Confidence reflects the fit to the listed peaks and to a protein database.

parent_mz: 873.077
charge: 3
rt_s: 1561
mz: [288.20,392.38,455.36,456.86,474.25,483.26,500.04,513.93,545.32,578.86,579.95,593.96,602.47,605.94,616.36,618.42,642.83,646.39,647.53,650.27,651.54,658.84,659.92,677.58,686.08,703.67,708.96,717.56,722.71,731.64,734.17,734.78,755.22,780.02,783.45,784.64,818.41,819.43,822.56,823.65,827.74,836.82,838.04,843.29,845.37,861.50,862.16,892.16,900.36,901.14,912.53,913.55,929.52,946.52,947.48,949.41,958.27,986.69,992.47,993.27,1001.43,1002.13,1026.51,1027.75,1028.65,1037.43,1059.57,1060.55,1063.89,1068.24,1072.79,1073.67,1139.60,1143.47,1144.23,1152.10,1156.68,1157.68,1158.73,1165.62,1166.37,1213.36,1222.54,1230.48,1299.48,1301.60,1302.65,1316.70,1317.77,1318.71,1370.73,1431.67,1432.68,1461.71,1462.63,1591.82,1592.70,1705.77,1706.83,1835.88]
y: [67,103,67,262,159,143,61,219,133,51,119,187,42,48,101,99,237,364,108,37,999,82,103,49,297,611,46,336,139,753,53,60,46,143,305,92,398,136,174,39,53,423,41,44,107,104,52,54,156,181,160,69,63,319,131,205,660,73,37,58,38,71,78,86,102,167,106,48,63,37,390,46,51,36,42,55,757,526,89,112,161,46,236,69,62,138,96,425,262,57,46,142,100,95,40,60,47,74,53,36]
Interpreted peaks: 288.20 is y2 | 474.25 is y3 | 545.32 is y4 | 616.36 is y5 | 818.41 is y7 | 946.52 is y8 | 1059.57 is y9 | 1156.68 is y10 | 578.86 is y10²⁺ | 1316.70 is y11 | 658.84 is y11²⁺ | 1431.67 is y12 | 1591.82 is y13 | 1705.77 is y14 | 986.69 is y16²⁺ | 1068.24 is y17²⁺ | 1166.37 is y19²⁺ | 483.26 is b3 | 646.39 is b4 | 783.45 is b5 | 392.38 is b5²⁺ | 912.53 is b6 | 456.86 is b6²⁺ | 1026.51 is b7 | 513.93 is b7²⁺ | 593.96 is b8²⁺ | 1301.60 is b9 | 651.54 is b9²⁺ | 1461.71 is b10 | 731.64 is b10²⁺ | 780.02 is b11²⁺ | 836.82 is b12²⁺ | 900.36 is b13²⁺ | 958.27 is b14²⁺ | 1001.43 is b15²⁺ | 1037.43 is b16²⁺ | 1072.79 is b17²⁺ | 1165.62 is b18²⁺ | 1222.54 is b19²⁺ | 929.52 is y8-NH3 | 1139.60 is y10-NH3 | 992.47 is b15-H2O²⁺ | 455.36 is a3 | 618.42 is a4 | 949.41 is b14-NH3²⁺ or b14-H2O²⁺ | 647.53 is b4 13C | 784.64 is b5 13C | 819.43 is y7 13C | 913.55 is b6 13C | 947.48 is y8 13C | 1060.55 is y9 13C | 1157.68 is y10 13C | 1302.65 is b9 13C | 1317.77 is y11 13C | 1432.68 is y12 13C | 1462.63 is b10 13C | 1592.70 is y13 13C | 1706.83 is y14 13C
Rank 1: (+229.16)-GPVYHENC(+57.02)DC(+57.02)PLQDSAAWLR, probability 0.99
Formula: C110[13C]4H170N31[15N]O35S2; Calculated monoisotopic mass: 2616.2052 Da; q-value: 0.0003; Protein's organism: Homo sapiens; Residues whose order the peaks leave open: P2-V3

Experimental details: The sample was prepared from Homo sapiens. Cleavage enzyme: trypsin. The instrument was Orbitrap Fusion, and the fragmentation method was CID. MS2 resolution: low (0.5 m/z tolerance).